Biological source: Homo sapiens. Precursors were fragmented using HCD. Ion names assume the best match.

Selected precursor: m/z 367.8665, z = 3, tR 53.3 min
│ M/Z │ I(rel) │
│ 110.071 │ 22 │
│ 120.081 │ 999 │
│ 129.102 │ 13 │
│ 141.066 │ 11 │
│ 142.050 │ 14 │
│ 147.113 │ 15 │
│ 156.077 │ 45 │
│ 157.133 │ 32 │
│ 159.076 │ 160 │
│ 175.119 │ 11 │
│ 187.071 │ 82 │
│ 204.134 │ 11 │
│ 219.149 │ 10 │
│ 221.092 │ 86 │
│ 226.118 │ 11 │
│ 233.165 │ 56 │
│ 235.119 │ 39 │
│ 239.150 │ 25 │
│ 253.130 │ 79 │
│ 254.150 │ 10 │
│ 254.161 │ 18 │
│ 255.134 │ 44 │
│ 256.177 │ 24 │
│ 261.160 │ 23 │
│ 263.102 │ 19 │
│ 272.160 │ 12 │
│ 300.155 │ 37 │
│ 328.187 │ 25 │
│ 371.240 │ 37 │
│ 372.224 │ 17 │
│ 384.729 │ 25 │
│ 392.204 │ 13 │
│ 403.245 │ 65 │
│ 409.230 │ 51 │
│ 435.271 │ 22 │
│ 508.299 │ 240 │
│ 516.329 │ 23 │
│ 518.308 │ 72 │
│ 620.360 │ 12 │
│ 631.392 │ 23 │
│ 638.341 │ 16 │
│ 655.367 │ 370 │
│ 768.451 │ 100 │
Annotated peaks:
156.08 → y1 +H
253.13 → y2 +P
409.23 → y3 +R
508.30 → y4 +V
655.37 → y5 +F
328.19 → y5²⁺
768.45 → y6 +L
384.73 → y6²⁺
263.10 → b2 +FN[Deamidated]
235.12 → y2-H2O
392.20 → y3-NH3
638.34 → y5-NH3
159.08 → N[Deamidated]A-CO internal
187.07 → N[Deamidated]A internal
233.17 → LF-CO internal
254.16 → RP internal
256.18 → VR internal
261.16 → LF internal
300.16 → N[Deamidated]AL internal
403.25 → FVR internal
516.33 → LFVR internal
110.07 → H immonium
120.08 → F immonium
Likeliest peptide: FN[Deamidated]ALFVRPH (99%)
Error: +0.9 ppm; Share of listed intensity explained: 84%; Bonds covered: 7 of 8; Protein: Cytoplasmic dynein 1 heavy chain 1 (DYNC1H1, Q14204); Residues: 588-596; Organism: Homo sapiens